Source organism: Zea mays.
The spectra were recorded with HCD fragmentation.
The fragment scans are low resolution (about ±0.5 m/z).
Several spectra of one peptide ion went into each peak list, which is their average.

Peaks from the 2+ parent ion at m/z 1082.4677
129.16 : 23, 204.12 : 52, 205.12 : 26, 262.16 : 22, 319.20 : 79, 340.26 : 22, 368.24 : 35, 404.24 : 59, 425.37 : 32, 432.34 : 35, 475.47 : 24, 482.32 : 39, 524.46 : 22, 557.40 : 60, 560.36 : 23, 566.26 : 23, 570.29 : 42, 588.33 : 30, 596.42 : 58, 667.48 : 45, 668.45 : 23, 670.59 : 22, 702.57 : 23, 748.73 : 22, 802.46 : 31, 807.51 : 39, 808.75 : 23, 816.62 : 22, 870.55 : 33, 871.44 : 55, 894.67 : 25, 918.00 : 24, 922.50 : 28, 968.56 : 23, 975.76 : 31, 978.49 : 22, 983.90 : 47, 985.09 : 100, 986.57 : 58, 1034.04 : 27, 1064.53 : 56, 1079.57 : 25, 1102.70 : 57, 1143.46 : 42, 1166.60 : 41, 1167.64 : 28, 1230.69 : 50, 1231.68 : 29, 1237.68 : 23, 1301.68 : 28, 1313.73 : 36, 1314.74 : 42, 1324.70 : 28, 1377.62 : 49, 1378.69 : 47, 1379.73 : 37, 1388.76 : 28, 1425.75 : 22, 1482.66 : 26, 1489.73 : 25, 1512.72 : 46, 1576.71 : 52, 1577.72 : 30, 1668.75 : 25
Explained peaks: y2 +GK = 204.12, y4 +YD = 482.32, y5 +N = 596.42, y6 +A = 667.48, y8 +GM[+15.9949] = 871.44, y11 +GSQ = 1143.46, y12 +S = 1230.69, y13 +A = 1301.68, y14 +S = 1388.76, y15 +T = 1489.73, y16 +S = 1576.71, b3 +M[+15.9949]GG = 262.16, b5 +GI = 432.34, b7 +GV = 588.33, y1-H2O = 129.16, b7-H2O = 570.29, a5 = 404.24, a7 = 560.36, y3 or b4 = 319.20, y6 isotope = 668.45, y12 isotope = 1231.68, y16 isotope = 1577.72
Top hit: M[+15.9949]GGGIGVSTSASGSQGM[+15.9949]ANYDGK, 99%
Mods: oxidation on M1 and oxidation on M17 | Formula: C85H138N26O36S2 | Theoretical neutral mass: 2162.9208 Da | Intensity explained: 38%